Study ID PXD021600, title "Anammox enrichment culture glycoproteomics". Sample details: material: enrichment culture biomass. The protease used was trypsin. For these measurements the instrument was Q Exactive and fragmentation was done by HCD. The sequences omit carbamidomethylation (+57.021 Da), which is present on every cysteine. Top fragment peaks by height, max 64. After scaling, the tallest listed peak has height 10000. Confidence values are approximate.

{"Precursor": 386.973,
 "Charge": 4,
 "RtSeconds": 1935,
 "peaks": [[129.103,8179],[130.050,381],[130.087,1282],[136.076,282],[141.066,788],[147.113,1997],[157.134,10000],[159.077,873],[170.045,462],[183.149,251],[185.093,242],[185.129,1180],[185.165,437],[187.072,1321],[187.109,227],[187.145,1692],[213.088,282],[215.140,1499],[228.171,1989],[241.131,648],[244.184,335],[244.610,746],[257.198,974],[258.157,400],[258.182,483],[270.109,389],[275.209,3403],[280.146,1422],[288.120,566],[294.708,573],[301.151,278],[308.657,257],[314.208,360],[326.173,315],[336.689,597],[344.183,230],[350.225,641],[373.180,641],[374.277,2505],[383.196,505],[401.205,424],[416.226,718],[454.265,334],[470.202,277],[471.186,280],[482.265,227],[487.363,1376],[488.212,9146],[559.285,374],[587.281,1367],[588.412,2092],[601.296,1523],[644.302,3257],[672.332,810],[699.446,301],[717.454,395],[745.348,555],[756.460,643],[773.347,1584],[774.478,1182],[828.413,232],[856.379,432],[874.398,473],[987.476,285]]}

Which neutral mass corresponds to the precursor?
Taking the proton mass 1.00728 off the m/z and then multiplying by 4 gives 1543.863 Da.

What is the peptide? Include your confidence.
AITRDDVGETLVKK (confidence 0.99)

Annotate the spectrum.
y1-H2O	129.103
y1-NH3	130.087
y1	147.113
a2	157.134
b2	185.129
y4++	244.184
y2-H2O	257.198
a3	258.182
int. GET-H2O	270.109
y2	275.209
int. GET	288.120
y5++	294.708
int. TLV	314.208
int. ETL-H2O	326.173
int. ETL	344.183
y6-H2O++	350.225
y3	374.277
int. GETL	401.205
y4	487.363
int. TRDD	488.212
y5	588.412
b6	672.332
y6-H2O	699.446
y6	717.454
y7-H2O	756.460
y7	774.478

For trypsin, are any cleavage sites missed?
Count: 2. Location: after R4 and K13.